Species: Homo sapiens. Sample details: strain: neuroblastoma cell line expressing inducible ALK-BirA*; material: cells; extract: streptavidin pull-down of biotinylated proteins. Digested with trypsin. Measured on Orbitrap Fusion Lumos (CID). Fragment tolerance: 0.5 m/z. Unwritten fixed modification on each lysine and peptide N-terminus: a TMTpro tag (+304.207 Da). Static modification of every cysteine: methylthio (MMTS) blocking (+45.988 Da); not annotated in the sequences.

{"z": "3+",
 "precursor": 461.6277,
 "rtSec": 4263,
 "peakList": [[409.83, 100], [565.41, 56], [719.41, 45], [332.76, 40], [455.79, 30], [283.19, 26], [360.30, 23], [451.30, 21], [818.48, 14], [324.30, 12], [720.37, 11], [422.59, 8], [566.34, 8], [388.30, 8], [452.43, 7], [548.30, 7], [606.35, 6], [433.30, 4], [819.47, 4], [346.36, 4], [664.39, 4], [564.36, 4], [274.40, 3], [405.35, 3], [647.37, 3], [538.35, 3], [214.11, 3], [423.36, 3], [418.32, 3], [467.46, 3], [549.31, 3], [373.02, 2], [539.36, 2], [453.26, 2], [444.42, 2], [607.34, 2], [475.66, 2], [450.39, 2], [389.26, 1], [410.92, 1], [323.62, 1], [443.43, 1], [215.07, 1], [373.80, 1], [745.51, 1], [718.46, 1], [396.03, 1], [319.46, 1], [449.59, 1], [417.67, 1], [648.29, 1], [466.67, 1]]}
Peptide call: LMGIVNK, very high, 99%
Modifications: only the fixed ones
Mass error: +0.0 ppm
Bonds covered: 5 of 6
From protein: DNA-directed RNA polymerase I subunit RPA43 (POLR1F, Q3B726)
Residues whose order the peaks leave open: M2-G3
Assigned peaks:
451.30	y1
565.41	y2
283.19	y2²⁺
664.39	y3
332.76	y3²⁺
418.32	b1
606.35	b3
719.41	b4
360.30	b4²⁺
818.48	b5
409.83	b5²⁺
433.30	y1-H2O
548.30	y2-NH3
647.37	y3-NH3
455.79	precursor-H2O³⁺
452.43	y1 M+1
566.34	y2 M+1
607.34	b3 M+1
648.29	y3-NH3 M+1
720.37	b4 M+1
819.47	b5 M+1